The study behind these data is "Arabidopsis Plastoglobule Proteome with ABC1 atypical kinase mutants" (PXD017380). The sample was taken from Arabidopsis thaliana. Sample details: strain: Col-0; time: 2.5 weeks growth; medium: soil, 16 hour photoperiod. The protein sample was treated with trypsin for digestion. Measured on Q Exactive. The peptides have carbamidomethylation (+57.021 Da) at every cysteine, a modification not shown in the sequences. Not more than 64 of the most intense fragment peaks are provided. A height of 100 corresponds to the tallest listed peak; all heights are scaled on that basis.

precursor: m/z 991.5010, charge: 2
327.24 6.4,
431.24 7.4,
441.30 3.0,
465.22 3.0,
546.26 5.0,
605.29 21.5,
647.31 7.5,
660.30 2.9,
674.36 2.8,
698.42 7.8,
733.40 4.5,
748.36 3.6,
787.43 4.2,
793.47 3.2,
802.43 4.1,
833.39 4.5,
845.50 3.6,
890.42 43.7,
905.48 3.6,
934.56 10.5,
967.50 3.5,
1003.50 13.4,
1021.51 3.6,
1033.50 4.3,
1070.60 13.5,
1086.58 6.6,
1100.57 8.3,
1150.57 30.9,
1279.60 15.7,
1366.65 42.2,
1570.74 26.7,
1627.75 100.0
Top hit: LAGIGGFSEFLGWTDQQR - 0.99
Mods: none | Elemental formula: C90H132N24O27 | Matched intensity: 71% | Bonds covered: 11 of 17 | Residues whose order the peaks leave open: L1-I4, G6-F7, Q16-R18
Peak identities: 431.24 (y3), 546.26 (y4), 647.31 (y5), 748.36 (y12-H2O 2+), 833.39 (y6), 890.42 (y7), 1003.50 (y8), 1150.57 (y9), 1279.60 (y10), 1366.65 (y11), 1570.74 (y13), 1627.75 (y14)